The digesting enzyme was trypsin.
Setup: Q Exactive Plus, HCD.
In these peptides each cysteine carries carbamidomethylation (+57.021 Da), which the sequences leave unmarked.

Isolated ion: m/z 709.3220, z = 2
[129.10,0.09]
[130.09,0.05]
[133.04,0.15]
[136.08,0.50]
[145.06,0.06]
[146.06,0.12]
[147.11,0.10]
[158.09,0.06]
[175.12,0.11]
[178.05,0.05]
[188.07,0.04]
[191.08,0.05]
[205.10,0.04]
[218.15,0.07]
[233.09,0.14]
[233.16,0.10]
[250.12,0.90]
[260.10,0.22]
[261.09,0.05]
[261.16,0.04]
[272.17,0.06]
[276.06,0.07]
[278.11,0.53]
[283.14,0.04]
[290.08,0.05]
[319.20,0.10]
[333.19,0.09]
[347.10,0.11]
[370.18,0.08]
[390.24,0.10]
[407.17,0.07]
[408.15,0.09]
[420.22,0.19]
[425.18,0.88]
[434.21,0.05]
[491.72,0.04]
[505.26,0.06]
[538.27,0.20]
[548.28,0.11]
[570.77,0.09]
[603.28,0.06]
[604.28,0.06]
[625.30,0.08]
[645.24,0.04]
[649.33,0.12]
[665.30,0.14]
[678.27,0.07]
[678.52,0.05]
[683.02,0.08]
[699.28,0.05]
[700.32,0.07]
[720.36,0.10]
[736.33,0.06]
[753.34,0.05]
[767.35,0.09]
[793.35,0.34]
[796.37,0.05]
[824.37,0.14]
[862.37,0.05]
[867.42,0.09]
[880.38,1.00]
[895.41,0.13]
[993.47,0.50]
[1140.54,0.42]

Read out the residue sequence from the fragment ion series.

With a charge of 2+, the precursor at m/z 709.3220 amounts to 1416.629 Da as a neutral molecule.

Take water plus a proton (19.018) as the start and read the y series from the C-terminus:
y1 147.11: +128.09 = K
y2 218.15: +71.04 = A
y3 319.20: +101.05 = T
y4 390.24: +71.04 = A
y5 505.26: +115.02 = D
y6 665.30: +160.04 = C(+57.02)
y7 736.33: +71.03 = A
y8 793.35: +57.02 = G
y9 880.38: +87.03 = S
y10 993.47: +113.09 = L/I
y11 1140.54: +147.07 = F
Remaining mass between the last y ion and MH+: 277.10 = tentatively N + Y, order unknown

We read the b series from the N-terminus, starting from a proton (1.007):
b2 278.11: +277.10 = tentatively N + Y, order unknown
b3 425.18: +147.07 = F
b4 538.27: +113.09 = L/I
b5 625.30: +87.03 = S

Partial sequence: {277.10}FLSGACDATAK. Read L as L or I.

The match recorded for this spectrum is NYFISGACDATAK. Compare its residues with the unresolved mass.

NY weighs 277.106, for the gap of 277.10.
Total: 1416.634 Da calculated, 1416.629 Da from the precursor.

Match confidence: 99%
Assignments:
mz,ion
129.10,y1-H2O
130.09,y1-NH3
133.04,C(cam) immonium
136.08,Y immonium
145.06,internal-SG
147.11,y1
218.15,y2
233.16,internal-FI-CO
250.12,a2
260.10,b2-H2O
261.09,b2-NH3
261.16,internal-FI
276.06,internal-CD
278.11,b2
319.20,y3
347.10,internal-ACD
390.24,y4
407.17,b3-H2O
408.15,b3-NH3
425.18,b3
505.26,y5
538.27,b4
570.77,y11 2+
625.30,b5
665.30,y6
700.32,p-H2O 2+
736.33,y7
793.35,y8
862.37,y9-H2O
880.38,y9
993.47,y10
1140.54,y11